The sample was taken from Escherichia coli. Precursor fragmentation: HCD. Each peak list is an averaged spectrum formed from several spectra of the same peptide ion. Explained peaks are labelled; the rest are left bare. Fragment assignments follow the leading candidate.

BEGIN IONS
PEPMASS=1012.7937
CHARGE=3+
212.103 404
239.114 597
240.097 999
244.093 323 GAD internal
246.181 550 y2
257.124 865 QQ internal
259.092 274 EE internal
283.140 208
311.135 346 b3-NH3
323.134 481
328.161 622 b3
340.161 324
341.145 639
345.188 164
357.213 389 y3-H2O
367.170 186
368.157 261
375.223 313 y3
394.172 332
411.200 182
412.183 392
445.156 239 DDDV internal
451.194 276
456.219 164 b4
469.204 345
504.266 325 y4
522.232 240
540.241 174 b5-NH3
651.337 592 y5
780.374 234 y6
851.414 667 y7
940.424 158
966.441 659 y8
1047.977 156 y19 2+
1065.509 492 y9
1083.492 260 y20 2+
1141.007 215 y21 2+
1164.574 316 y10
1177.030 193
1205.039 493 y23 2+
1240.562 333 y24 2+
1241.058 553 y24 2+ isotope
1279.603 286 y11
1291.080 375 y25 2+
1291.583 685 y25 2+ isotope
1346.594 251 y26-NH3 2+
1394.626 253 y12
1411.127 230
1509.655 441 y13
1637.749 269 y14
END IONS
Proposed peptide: AQQQTAGADASANNAKDDDVVDAEFEEVK - 0.99
Mods: none
Elemental formula: C124H194N36O53
Theoretical neutral mass: 3035.3592 Da
Share of listed intensity explained: 65%
Bonds covered: 20 of 28
Organism: Escherichia coli
Order not shown by the fragments: A1-Q3, G7-A8, S11-A15, V28-K29